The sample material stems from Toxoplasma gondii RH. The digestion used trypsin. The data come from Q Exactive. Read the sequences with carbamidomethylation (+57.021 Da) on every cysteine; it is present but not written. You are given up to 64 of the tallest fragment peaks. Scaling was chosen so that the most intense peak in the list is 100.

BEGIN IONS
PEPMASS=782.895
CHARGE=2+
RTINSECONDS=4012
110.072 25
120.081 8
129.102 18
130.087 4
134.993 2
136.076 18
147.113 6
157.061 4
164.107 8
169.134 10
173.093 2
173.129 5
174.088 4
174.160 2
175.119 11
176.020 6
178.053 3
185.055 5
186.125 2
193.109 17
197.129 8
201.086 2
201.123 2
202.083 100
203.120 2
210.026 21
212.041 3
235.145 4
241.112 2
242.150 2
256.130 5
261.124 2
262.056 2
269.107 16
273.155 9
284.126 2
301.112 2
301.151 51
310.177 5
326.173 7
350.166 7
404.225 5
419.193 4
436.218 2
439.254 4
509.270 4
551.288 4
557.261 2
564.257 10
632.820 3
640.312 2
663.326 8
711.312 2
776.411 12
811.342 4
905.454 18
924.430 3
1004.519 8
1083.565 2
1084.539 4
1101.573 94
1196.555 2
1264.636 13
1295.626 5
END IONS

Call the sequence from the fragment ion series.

Precursor (2+) at m/z 782.895: neutral mass 1563.775 Da.

y series (read from the C-terminus; start 19.018, water plus a proton):
y1 175.119: +156.101 = R
y3 404.225: +229.106 = possibly Q + T
y4 564.257: +160.032 = C(+57.02)
y5 663.326: +99.069 = V
y6 776.411: +113.085 = L/I
y7 905.454: +129.043 = E
y8 1004.519: +99.065 = V
y9 1101.573: +97.054 = P
y10 1264.636: +163.063 = Y
MH+ - last y ion: 300.15 = a stretch of undetermined residues

b ladder, starting at 1.007 for a proton, read from the N-terminus:
b2 202.083: +201.076 = possibly N + S
b3 301.151: +99.068 = V

The steps fix <201.076>VYPVELVC<229.106>R, where a mass stands for residues that they leave open. Read L as L or I.

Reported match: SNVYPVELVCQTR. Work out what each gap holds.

SN accounts for the 201.076 gap (calc. 201.075).
QT accounts for the 229.106 gap (calc. 229.106).
The peptide's calculated mass is 1563.772 Da.

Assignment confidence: 0.99
What each peak is: 202.08 is b2, 1101.57 is y9, 301.15 is b3, 136.08 is immonium Y, 905.45 is y7, 1264.64 is y10, 776.41 is y6, 175.12 is y1, 169.13 is int. PV-CO, 564.26 is y4, 273.16 is a3, 1004.52 is y8, 663.33 is y5, 197.13 is int. PV, 326.17 is int. PVE, 185.06 is b2-NH3, 404.23 is y3, 439.25 is int. PVEL, 174.09 is a2, 551.29 is y9^2, 1084.54 is y9-NH3, 632.82 is y10^2, 261.12 is int. YP, 284.13 is b3-NH3, 1083.57 is y9-H2O
Another precursor seems to contribute: HMVDGAEALMAQYK (2+, m/z 782.37): 147.11 is y1, 269.11 is b2, 310.18 is y2, 509.27 is y4, 640.31 is y5, 811.34 is b8, 924.43 is b9, 1295.63 is y12